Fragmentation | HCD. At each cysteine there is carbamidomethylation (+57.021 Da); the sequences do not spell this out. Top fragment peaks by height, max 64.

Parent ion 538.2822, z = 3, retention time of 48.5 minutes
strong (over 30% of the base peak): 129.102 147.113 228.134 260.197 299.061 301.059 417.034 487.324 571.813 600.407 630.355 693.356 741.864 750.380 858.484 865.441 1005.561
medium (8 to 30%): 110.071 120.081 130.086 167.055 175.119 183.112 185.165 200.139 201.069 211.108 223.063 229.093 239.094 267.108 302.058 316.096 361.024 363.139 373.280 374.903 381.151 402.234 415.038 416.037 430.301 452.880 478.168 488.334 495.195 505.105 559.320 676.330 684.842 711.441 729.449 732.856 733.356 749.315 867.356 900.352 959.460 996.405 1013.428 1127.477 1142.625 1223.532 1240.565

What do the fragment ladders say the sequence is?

The neutral mass is 1611.825 Da for the 3+ precursor at m/z 538.2822.

The y-ion series, read from the C-terminus, with a start of 19.018 (water plus a proton):
y1 147.113: +128.095 = K
y2 260.197: +113.084 = L/I
y3 373.280: +113.083 = L/I
y4 430.301: +57.021 = G
y5 487.324: +57.023 = G
y6 600.407: +113.083 = L/I
y7 729.449: +129.042 = E
y8 858.484: +129.035 = E
y9 1005.561: +147.077 = F
y10 1142.625: +137.064 = H
What is left from the last y ion to MH+: 470.21 = a stretch of undetermined residues

b series, N-terminal residue first, counted from a proton (1.007):
b2 228.134: +227.127 = tentatively A + R, or L/I + N, or Q + V, order unknown
b? 1013.428: +785.294 = a stretch of undetermined residues
b? 1240.565: +227.137 = tentatively A + R, or L/I + N, or Q + V, order unknown
Gap between the last b ion and the whole peptide (MH+, less water): 354.26 = a stretch of undetermined residues

Between the cleavages of b 228.134 and y 1142.625, by the precursor mass: 243.08 = tentatively D + Q, or E + N, order unknown

So far the sequence reads [227.127 Da][243.08 Da]HFEELGGLLK, with masses in place of the unread parts. L stands for leucine or isoleucine, which have the same mass.

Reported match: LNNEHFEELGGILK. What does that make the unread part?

227.127 = LN (calculated 227.127)
243.08 = NE (calculated 243.086)
Calculated mass 1611.826 Da; observed 1611.825 Da.

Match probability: 0.99
Explained peaks: 110.071 [H immonium]; 120.081 [F immonium]; 129.102 [y1-H2O]; 130.086 [y1-NH3]; 147.113 [y1]; 200.139 [a2]; 211.108 [b2-NH3]; 228.134 [b2]; 229.093 [internal-NN]; 260.197 [y2]; 267.108 [internal-EH]; 363.139 [internal-NEH-H2O]; 373.280 [y3]; 381.151 [internal-NEH]; 430.301 [y4]; 487.324 [y5]; 495.195 [internal-NNEH]; 571.813 [y10^2]; 600.407 [y6]; 684.842 [y12-NH3^2]; 693.356 [y12^2]; 711.441 [y7-H2O]; 729.449 [y7]; 741.864 [y13-NH3^2]; 750.380 [y13^2]; 858.484 [y8]; 867.356 [b7-NH3]; 996.405 [b8-NH3]; 1005.561 [y9]; 1013.428 [b8]; 1142.625 [y10]; 1223.532 [b11-NH3]; 1240.565 [b11]